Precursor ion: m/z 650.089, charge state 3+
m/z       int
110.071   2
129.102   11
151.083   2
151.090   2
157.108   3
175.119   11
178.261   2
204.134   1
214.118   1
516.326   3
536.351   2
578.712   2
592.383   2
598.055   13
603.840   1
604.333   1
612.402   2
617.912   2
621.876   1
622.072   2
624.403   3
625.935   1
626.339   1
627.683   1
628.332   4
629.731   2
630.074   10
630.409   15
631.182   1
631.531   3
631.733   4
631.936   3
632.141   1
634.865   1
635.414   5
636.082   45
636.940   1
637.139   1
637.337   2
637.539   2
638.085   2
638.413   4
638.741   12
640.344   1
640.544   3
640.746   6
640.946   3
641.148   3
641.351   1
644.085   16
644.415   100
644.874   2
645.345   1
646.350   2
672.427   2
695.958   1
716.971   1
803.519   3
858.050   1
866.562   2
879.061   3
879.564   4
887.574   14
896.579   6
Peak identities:
m/z 175.119: y1 +R
m/z 516.326: y5
m/z 672.427: y6 +R
m/z 803.519: y14++
m/z 578.712: y15+++ +K
m/z 624.403: b6
m/z 716.971: b12++
m/z 887.574: b16++
m/z 157.108: y1-H2O
m/z 630.409: b11-NH3++
m/z 879.061: b16-NH3++
m/z 644.085: p-H2O+++
m/z 644.415: p-NH3+++
m/z 214.118: internal GGV
m/z 879.564: b16-NH3++ isotope
Matches:
1. ITKPAIRRLARRGGVKR (confidence 0.90)
Modifications: none
Formula: C84H158N34O19
Protein's organism: Homo sapiens
Neutral mass: 1947.245 Da

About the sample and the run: The sample derives from Homo sapiens. Experimental condition: material: brain tumor tissue; clinical group: medulloblastoma; extract: HLA class II immunoprecipitation (Tü39 and L243). The peptides were analyzed without enzymatic digestion. MS2 spectra: HCD, acquired on Orbitrap Fusion Lumos.